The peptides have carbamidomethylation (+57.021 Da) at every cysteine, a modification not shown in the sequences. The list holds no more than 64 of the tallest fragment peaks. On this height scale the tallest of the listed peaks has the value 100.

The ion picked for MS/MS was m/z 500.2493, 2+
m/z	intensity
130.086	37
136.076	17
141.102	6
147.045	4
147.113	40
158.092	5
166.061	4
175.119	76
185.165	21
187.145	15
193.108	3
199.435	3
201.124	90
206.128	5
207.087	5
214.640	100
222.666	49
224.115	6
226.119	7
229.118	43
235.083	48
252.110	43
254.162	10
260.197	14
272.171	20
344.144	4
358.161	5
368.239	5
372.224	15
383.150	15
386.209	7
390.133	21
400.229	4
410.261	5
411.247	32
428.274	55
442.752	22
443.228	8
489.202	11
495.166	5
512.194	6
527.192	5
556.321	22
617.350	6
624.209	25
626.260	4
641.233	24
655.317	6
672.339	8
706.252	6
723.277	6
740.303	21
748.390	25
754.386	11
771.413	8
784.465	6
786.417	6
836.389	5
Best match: NHMEEVIK
Confidence: very strong
Chemical formula: C42H70N12O14S
Theoretical neutral mass: 998.4855 Da
Precursor error: -1.5 ppm
Explained intensity: 34%
Bond coverage: 7 of 7
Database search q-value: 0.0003
Precursor neutral mass: 998.484 Da
Explained peaks: 147.113 (y1), 260.197 (y2), 617.350 (y5), 748.390 (y6), 443.228 (y7^2), 252.110 (b2), 383.150 (b3), 512.194 (b4), 641.233 (b5), 740.303 (b6), 130.086 (y1-NH3), 235.083 (b2-NH3), 495.166 (b4-NH3), 624.209 (b5-NH3), 723.277 (b6-NH3), 224.115 (a2), 358.161 (int. EEV), 390.133 (int. MEE), 489.202 (int. MEEV), 527.192 (int. HMEE)

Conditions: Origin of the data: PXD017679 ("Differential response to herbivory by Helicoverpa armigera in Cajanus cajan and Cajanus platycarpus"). Sample: Cajanus cajan. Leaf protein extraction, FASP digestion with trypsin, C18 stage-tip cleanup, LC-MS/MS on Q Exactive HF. Conditions of this sample: material: leaf. The proteins underwent trypsin digestion. For these measurements the instrument was Q Exactive HF.